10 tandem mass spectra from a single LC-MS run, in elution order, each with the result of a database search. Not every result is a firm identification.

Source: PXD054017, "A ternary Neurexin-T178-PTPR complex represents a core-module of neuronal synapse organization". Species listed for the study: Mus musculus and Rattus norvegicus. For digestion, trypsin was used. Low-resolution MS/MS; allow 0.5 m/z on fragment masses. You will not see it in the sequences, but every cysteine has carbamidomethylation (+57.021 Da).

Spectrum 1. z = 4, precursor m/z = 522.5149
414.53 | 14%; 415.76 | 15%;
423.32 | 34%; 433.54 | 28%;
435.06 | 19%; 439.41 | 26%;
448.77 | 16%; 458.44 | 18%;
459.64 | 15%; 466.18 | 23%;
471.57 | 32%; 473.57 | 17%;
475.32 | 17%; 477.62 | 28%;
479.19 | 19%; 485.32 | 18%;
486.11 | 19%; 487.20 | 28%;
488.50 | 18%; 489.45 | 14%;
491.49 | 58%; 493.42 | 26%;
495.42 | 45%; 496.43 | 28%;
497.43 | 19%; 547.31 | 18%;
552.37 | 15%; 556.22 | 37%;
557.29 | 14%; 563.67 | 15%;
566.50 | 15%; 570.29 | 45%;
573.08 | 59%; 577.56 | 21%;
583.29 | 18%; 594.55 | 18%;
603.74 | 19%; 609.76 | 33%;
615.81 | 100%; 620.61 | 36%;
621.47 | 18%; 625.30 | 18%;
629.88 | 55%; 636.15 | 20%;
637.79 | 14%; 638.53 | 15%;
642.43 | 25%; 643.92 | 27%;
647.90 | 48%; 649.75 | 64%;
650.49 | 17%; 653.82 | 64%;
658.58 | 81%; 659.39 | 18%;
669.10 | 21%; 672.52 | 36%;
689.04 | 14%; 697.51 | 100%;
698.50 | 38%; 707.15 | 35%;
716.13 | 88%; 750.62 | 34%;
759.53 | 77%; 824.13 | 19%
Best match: KNPTESS(+27.99)GNTGRPKEESLK
Reliability: tentative, 55%
Also possible: KNPTES(+27.99)SGNTGRPKEESLK [doubtful, 15%]; KNPTESSGNTGRPKEES(+27.99)LK [doubtful, 10%]
These differ only in where the modification sits.
Peak identities, taking the likeliest candidate: y17³⁺ (615.81) | y13²⁺ (716.13) | y12²⁺ (658.58) | y14²⁺ (759.53) | y18³⁺ (653.82) | y10²⁺ (573.08) | b5 (570.29) | y15²⁺ (824.13)

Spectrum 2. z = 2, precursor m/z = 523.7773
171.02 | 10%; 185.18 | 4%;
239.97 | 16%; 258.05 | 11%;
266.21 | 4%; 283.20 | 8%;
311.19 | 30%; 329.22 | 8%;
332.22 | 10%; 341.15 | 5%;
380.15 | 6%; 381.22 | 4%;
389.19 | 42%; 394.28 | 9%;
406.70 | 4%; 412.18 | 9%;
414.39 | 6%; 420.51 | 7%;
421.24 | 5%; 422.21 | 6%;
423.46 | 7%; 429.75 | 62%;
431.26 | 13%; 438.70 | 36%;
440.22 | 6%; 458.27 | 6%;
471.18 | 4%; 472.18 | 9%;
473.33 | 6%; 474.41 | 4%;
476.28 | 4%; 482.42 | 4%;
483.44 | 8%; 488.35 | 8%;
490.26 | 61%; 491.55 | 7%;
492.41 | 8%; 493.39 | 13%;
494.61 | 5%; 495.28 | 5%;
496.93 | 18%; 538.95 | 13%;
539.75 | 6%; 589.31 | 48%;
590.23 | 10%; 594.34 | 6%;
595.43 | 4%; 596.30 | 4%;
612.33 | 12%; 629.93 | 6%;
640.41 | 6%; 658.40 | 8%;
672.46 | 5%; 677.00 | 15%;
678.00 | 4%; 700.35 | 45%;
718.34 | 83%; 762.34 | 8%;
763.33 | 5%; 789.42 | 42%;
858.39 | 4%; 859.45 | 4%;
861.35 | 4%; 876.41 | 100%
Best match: GLSAT(+27.99)VTGGQK
Reliability: fairly confident, 90%
Modified residues: formylation on T5; Formula: C43H75N13O17; Share of listed intensity explained: 58%; Bonds covered: 8 of 10
Peak identities: y9 (876.41) | y7 (718.34) | y5 (490.26) | y6 (589.31) | y4 (389.19) | y8 (789.42) | y9²⁺ (438.70) | b4-H2O (311.19) | b3-H2O (239.97) | b3 (258.05) | y3 (332.22) | y6 13C (590.23) | b2 (171.02) | y5-H2O (472.18) | b7 (658.40) | b4 (329.22) | b5-H2O (440.22) | b5 (458.27) | y10²⁺ (495.28) | y9-H2O (858.39)

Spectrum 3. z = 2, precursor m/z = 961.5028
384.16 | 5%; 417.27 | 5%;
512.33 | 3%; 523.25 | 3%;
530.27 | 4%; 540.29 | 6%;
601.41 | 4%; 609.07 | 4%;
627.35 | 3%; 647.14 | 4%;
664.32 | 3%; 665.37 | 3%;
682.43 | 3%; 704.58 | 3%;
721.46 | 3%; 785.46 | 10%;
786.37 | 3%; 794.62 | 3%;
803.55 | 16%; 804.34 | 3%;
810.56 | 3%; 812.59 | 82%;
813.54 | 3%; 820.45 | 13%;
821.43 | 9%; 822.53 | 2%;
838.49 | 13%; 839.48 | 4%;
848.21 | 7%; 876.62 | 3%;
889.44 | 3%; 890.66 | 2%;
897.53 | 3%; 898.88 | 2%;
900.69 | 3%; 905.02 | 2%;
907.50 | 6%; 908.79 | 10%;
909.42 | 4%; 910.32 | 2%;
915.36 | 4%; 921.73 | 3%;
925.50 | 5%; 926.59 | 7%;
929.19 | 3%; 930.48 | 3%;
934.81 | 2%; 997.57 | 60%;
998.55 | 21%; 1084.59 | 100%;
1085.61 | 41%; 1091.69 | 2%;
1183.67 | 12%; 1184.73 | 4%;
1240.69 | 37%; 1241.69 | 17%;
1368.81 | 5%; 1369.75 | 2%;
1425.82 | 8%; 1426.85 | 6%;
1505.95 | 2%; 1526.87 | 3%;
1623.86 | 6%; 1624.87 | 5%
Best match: LGGAPTGQGVSPSPS(+27.99)AILER
Reliability: tentative, 55%
Also possible: LGGAPTGQGVSPS(+27.99)PSAILER [doubtful, 30%]
These differ only in where the modification sits.
Peak identities, taking the likeliest candidate: y10 (1084.59) | y16²⁺ (812.59) | y9 (997.57) | y10 13C (1085.61) | y12 (1240.69) | y9 13C (998.55) | y12 13C (1241.69) | y16-H2O²⁺ (803.55) | b10 (838.49) | b10-H2O (820.45) | y11 (1183.67) | y14 (1425.82) | y14 13C (1426.85) | y16 (1623.86) | b11-H2O (907.50) | y16 13C (1624.87) | b11 (925.50) | y3 (417.27) | y13 (1368.81) | b10 13C (839.48) | y4 (530.27) | y11 13C (1184.73) | y5 (601.41) | b8 (682.43) | y4-H2O (512.33) | b9-H2O (721.46) | y15 (1526.87) | b8-NH3 (665.37) | a11 (897.53) | b8-H2O (664.32) | y18²⁺ (876.62) | y13 13C (1369.75) | y19²⁺ (905.02) | b13-H2O (1091.69)

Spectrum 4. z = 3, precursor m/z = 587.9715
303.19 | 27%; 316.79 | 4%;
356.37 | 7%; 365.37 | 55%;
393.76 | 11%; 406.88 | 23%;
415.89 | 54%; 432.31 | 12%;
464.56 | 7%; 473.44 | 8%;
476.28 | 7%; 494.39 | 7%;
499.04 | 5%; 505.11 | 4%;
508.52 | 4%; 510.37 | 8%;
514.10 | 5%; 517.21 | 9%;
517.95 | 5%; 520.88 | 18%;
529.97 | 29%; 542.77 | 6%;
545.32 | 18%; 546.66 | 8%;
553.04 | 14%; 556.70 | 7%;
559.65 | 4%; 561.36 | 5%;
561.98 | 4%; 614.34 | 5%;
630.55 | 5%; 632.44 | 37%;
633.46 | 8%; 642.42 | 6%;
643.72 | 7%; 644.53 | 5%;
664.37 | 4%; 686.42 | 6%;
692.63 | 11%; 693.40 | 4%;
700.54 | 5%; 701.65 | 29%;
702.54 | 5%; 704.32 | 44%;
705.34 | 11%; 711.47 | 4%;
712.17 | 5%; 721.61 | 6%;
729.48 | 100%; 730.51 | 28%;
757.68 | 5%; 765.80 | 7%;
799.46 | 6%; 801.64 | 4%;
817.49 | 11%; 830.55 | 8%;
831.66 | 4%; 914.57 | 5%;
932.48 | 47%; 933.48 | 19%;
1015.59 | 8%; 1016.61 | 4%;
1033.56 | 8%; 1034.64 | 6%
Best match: (+27.99)-GFKDLDLDTPSIEKR
Reliability: fairly confident, 85%
Modified residues: formylation on the N-terminus; Formula: C77H124N20O27; Share of listed intensity explained: 73%; Bonds covered: 10 of 14
Peak identities: y6 (729.48) | y6²⁺ (365.37) | y7²⁺ (415.89) | b8 (932.48) | b6 (704.32) | y5 (632.44) | y12²⁺ (701.65) | y9²⁺ (529.97) | y2 (303.19) | y7-H2O²⁺ (406.88) | b8 13C (933.48) | y9-H2O²⁺ (520.88) | y4 (545.32) | y3 (432.31) | y12-H2O²⁺ (692.63) | b7 (817.49) | b6 13C (705.34) | b9²⁺ (517.21) | y7 (830.55) | b9 (1033.56) | y5 13C (633.46) | y8²⁺ (473.44) | b4 (476.28) | b7-H2O (799.46) | b6-H2O (686.42) | b9 13C (1034.64) | y6-H2O (711.47) | y7 13C (831.66)

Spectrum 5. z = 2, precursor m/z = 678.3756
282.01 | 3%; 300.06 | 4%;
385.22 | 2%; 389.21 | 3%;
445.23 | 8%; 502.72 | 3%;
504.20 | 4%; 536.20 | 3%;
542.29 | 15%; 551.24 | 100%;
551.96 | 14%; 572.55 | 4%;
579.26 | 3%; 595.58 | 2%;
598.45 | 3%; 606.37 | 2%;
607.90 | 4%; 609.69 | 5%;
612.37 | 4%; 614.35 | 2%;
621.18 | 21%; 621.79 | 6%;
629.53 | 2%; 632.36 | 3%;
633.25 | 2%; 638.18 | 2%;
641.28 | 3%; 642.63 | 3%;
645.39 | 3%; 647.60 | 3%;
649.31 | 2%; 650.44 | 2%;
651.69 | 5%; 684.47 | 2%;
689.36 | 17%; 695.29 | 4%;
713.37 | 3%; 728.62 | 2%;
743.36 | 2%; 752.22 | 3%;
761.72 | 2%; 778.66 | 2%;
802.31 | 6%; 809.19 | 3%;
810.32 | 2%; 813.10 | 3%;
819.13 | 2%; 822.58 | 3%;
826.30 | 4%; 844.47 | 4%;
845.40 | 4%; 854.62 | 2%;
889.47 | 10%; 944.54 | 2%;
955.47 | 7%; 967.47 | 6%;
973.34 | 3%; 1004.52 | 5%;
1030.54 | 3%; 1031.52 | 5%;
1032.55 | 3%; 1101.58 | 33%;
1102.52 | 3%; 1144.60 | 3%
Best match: no peptide assigned

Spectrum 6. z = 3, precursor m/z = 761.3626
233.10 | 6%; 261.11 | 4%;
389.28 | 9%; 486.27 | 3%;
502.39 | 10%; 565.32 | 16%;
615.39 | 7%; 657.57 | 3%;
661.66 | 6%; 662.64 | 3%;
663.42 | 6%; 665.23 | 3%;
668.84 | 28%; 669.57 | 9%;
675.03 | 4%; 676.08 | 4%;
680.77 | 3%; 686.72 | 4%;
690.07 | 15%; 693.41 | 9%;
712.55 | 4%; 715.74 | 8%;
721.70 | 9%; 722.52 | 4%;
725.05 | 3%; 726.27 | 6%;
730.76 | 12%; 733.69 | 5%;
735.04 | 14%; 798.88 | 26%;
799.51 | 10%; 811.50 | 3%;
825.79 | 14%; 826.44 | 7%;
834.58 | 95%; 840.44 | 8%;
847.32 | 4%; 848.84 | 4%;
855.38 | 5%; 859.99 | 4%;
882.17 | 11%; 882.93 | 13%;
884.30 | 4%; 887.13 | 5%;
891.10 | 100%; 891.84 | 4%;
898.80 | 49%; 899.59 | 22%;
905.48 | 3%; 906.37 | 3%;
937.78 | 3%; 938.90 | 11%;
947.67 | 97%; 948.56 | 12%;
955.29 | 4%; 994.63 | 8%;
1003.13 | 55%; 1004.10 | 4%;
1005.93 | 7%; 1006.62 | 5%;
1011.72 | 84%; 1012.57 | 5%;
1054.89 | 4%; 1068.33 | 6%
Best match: FLQLLCEGHNN(+0.98)DFQNYLR
Reliability: tentative, 50%
Also possible: FLQLLCEGHN(+0.98)NDFQNYLR [tentative, 45%]
These differ only in where the modification sits.
Peak identities, taking the likeliest candidate: y14²⁺ (891.10) | y15²⁺ (947.67) | y13²⁺ (834.58) | y16²⁺ (1011.72) | y4 (565.32) | y11²⁺ (690.07) | b4 (502.39) | y5 (693.41) | b12²⁺ (721.70) | b3 (389.28) | y6 (840.44) | b5 (615.39) | a2 (233.10) | b2 (261.11)

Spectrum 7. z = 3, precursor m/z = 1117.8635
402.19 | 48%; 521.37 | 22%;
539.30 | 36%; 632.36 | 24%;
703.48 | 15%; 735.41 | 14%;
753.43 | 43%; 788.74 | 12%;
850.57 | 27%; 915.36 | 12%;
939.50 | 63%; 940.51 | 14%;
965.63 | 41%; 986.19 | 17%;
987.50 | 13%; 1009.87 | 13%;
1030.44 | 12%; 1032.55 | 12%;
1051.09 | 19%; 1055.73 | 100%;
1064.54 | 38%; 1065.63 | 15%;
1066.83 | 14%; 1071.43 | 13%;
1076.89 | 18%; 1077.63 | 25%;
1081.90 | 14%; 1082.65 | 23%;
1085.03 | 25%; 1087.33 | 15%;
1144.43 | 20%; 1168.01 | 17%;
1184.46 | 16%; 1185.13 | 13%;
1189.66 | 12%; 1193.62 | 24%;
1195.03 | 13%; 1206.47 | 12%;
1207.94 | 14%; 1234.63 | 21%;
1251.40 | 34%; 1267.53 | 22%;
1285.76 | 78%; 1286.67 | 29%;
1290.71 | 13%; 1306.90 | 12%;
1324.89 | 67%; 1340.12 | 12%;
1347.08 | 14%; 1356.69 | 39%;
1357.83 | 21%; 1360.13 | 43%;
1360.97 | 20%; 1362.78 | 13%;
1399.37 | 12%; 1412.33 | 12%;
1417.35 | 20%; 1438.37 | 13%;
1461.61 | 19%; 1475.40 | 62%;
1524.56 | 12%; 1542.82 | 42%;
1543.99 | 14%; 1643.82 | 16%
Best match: SSTDKLAFDVGLQEDTTGEACWWTIHPASK via the M+1 peak
Reliability: confident, 99%
Modified residues: only the fixed ones; Formula: C147H220N38O50S; Share of listed intensity explained: 61%; Bonds covered: 15 of 29
Peak identities: y10 (1285.76) | y23²⁺ (1324.89) | y8 (939.50) | b26²⁺ (1475.40) | y4 (402.19) | y24²⁺ (1360.13) | y7 (753.43) | y13 (1542.82) | b9 (965.63) | y11 (1356.69) | b10 (1064.54) | y5 (539.30) | y22²⁺ (1251.40) | y10 13C (1286.67) | b8 (850.57) | y21²⁺ (1193.62) | b6 (632.36) | y5-H2O (521.37) | y11 13C (1357.83) | b12 (1234.63) | y20²⁺ (1144.43) | y14 (1643.82) | b7 (703.48) | b10 13C (1065.63) | y13 13C (1543.99) | y8 13C (940.51) | y7-H2O (735.41) | b13 (1362.78) | b23-H2O²⁺ (1290.71) | b22²⁺ (1206.47)

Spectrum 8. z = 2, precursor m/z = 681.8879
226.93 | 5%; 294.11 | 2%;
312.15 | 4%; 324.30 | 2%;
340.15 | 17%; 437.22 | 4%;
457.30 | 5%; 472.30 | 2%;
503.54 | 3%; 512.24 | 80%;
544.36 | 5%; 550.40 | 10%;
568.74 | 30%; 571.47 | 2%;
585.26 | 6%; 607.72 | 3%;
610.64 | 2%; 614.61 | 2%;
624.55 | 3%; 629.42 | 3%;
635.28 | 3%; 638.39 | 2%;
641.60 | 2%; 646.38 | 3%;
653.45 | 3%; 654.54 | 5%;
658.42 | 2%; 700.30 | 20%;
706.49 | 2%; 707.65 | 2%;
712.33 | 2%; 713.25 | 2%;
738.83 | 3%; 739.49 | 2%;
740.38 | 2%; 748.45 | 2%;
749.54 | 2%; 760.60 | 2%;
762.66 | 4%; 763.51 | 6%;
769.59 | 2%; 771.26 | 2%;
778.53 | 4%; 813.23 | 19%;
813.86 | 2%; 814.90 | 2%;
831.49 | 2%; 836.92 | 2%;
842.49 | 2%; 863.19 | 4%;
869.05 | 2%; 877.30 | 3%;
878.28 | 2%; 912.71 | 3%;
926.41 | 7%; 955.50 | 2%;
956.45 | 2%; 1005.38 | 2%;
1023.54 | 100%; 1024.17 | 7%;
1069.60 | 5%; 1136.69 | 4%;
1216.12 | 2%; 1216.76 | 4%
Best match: (+27.99)-VVLPLIDQYFK
Reliability: fairly confident, 90%
Modified residues: formylation on the N-terminus; Formula: C67H103N13O17; Share of listed intensity explained: 72%; Bonds covered: 9 of 10
Peak identities: y8 (1023.54) | y8²⁺ (512.24) | y9²⁺ (568.74) | y5 (700.30) | y6 (813.23) | b3 (340.15) | b5 (550.40) | y7 (926.41) | y4 (585.26) | b9 (1069.60) | y3 (457.30) | b10 (1216.76) | y9 (1136.69) | b4 (437.22) | a3 (312.15) | b7 (778.53) | y2 (294.11)

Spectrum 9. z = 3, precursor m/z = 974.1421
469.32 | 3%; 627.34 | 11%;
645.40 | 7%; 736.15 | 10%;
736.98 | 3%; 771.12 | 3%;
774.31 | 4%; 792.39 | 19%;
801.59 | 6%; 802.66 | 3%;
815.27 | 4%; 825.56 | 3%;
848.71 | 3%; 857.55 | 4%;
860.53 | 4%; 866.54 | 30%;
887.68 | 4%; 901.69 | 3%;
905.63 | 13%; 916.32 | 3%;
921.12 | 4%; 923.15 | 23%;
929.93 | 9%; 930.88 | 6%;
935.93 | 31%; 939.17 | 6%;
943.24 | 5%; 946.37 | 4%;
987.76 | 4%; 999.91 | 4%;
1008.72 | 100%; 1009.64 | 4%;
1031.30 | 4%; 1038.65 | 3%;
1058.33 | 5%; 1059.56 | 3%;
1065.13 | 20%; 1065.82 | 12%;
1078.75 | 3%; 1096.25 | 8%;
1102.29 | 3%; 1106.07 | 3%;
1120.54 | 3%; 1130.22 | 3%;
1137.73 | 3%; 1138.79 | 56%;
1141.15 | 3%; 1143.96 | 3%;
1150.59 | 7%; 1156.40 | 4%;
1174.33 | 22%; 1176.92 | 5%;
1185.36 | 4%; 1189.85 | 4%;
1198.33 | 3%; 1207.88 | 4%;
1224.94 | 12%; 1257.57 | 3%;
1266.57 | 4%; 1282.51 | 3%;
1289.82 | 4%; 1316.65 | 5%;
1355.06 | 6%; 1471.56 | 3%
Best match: (+27.99)-SPPYTAFLGNLPYDVTEDSIKDFFR
Reliability: leaning, 80%
Also possible: S(+27.99)PPYTAFLGNLPYDVTEDSIKDFFR [doubtful, 5%]
These differ only in where the modification sits.
Peak identities, taking the likeliest candidate: y17²⁺ (1008.72) | y19²⁺ (1138.79) | y24³⁺ (935.93) | y14²⁺ (866.54) | y15²⁺ (923.15) | y20²⁺ (1174.33) | y18²⁺ (1065.13) | b7 (792.39) | b8 (905.63) | y21²⁺ (1224.94) | b6-H2O (627.34) | y12²⁺ (736.15) | y24-H2O³⁺ (929.93) | b20-H2O²⁺ (1096.25) | b6 (645.40) | b11 (1189.85) | y6 (825.56) | y3 (469.32) | y10 (1257.57)

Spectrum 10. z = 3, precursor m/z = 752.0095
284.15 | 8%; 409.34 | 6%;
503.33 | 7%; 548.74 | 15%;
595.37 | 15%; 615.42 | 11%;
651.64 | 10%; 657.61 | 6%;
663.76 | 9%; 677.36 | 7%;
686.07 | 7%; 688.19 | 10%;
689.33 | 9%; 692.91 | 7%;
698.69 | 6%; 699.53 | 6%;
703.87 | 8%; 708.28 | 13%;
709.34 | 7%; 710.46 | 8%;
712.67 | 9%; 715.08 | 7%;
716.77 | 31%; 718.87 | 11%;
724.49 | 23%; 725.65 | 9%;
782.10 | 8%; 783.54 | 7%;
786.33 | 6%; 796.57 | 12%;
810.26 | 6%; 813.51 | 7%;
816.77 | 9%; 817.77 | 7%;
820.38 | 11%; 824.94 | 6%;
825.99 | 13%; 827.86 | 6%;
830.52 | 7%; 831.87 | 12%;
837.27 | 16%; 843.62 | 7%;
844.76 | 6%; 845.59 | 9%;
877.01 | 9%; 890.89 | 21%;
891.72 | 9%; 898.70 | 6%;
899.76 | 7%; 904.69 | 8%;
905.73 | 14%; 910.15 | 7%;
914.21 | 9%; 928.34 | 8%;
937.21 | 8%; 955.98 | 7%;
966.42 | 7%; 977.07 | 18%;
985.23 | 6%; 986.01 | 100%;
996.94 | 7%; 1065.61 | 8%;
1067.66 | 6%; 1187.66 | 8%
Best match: (+27.99)-SPAPSSDFADAITELEDAFSR
Reliability: doubtful, 30%
Also possible: S(+27.99)PAPSSDFADAITELEDAFSR [doubtful, 10%]
These differ only in where the modification sits.
Peak identities, taking the likeliest candidate: y18²⁺ (986.01) | y6 (724.49) | y18-H2O²⁺ (977.07) | y7 (837.27) | y5 (595.37) | y7-NH3 (820.38) | y6 13C (725.65) | y13-H2O²⁺ (710.46) | b3 (284.15) | b12 (1187.66) | b16²⁺ (830.52) | y8 (966.42) | y3 (409.34) | y9 (1067.66)